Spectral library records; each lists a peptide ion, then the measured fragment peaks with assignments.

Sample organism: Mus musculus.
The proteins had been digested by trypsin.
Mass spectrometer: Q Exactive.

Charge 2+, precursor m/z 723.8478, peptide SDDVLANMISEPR
1) {120.08, 1.8}
2) {129.10, 2.4}
3) {136.08, 1.7}
4) {175.12, 1.4} [y1]
5) {185.16, 1.8}
6) {187.11, 1.9}
7) {203.07, 3.1} [b2]
8) {226.12, 1.1}
9) {255.15, 2.7} [y2-NH3]
10) {272.17, 12.2} [y2]
11) {318.09, 22.7} [b3]
12) {371.16, 1.9}
13) {386.16, 1.1}
14) {387.09, 7.5}
15) {389.17, 6.4} [a4]
16) {399.15, 1.7} [b4-H2O]
17) {401.21, 1.5} [y3]
18) {417.16, 5.6} [b4]
19) {430.21, 1.5} [int(LANM)]
20) {488.25, 7.7} [y4]
21) {530.25, 2.7} [b5]
22) {601.33, 12.9} [y5]
23) {659.34, 1.1}
24) {662.33, 1.4}
25) {687.35, 1.6}
26) {698.30, 1.1} [b7-NH3]
27) {706.17, 1.7}
28) {732.37, 12.5} [y6]
29) {742.36, 1.1}
30) {771.37, 3.7}
31) {812.42, 1.1}
32) {816.46, 1.4}
33) {819.91, 1.7}
34) {824.41, 1.0}
35) {829.38, 1.8} [y7-NH3]
36) {846.41, 52.5} [y7]
37) {857.39, 2.0}
38) {863.42, 1.5}
39) {868.43, 2.0}
40) {898.43, 2.8}
41) {900.42, 8.5} [y8-NH3]
42) {917.45, 100.0} [y8]
43) {928.42, 2.7}
44) {957.47, 1.4}
45) {965.49, 1.8}
46) {978.46, 3.6}
47) {1013.50, 4.2} [y9-NH3]
48) {1030.53, 95.4} [y9]
49) {1086.51, 4.9}
50) {1091.55, 2.0}
51) {1129.59, 11.3}
52) {1199.62, 5.1}
53) {1244.62, 2.8}
Chance of being right: 0.99

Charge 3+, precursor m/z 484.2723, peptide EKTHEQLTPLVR
1) {120.08, 8.2}
2) {129.10, 18.8}
3) {175.12, 22.3} [y1]
4) {211.14, 10.4} [int(PL)]
5) {239.11, 16.6} [int(TH)]
6) {240.14, 8.1} [b2-H2O]
7) {242.67, 23.5} [y4 2+]
8) {257.16, 8.2} [y2-NH3]
9) {267.11, 7.0}
10) {274.19, 16.6} [y2]
11) {310.21, 7.0} [int(PLV)]
12) {312.66, 13.1}
13) {314.17, 8.2}
14) {350.66, 7.9}
15) {354.18, 12.1}
16) {359.68, 14.0}
17) {368.17, 31.1} [b6-H2O 2+]
18) {387.27, 39.9} [y3]
19) {393.20, 11.8}
20) {396.19, 9.7}
21) {402.20, 49.1}
22) {409.70, 7.2}
23) {410.72, 46.7}
24) {416.20, 6.8}
25) {418.70, 14.4}
26) {419.73, 12.8}
27) {450.25, 11.2}
28) {452.73, 9.2}
29) {459.73, 8.5}
30) {467.30, 40.8} [y4-NH3]
31) {475.24, 9.1}
32) {478.25, 19.1}
33) {496.21, 9.8} [int(THEQ)]
34) {518.30, 10.6}
35) {541.35, 34.8}
36) {546.81, 14.9} [y9 2+]
37) {561.28, 10.8}
38) {578.27, 25.3}
39) {585.37, 100.0} [y5]
40) {589.27, 13.2}
41) {597.34, 10.0} [y10 2+]
42) {607.28, 30.4} [b5-H2O]
43) {624.31, 25.5}
44) {631.39, 13.1}
45) {656.30, 15.7}
46) {675.34, 9.1}
47) {690.32, 20.3}
48) {698.45, 62.1} [y6]
49) {706.36, 13.1}
50) {708.33, 18.5}
51) {717.32, 16.1}
52) {718.31, 7.3}
53) {735.34, 77.6} [b6-H2O]
54) {753.35, 24.2} [b6]
55) {803.40, 23.4}
56) {818.38, 6.9}
57) {820.43, 13.5}
58) {826.51, 44.1} [y7]
59) {831.40, 16.7}
60) {836.39, 10.7}
61) {848.42, 53.9} [b7-H2O]
62) {914.51, 31.4}
63) {937.55, 15.3} [y8-H2O]
64) {955.56, 62.4} [y8]
Chance of being right: 0.99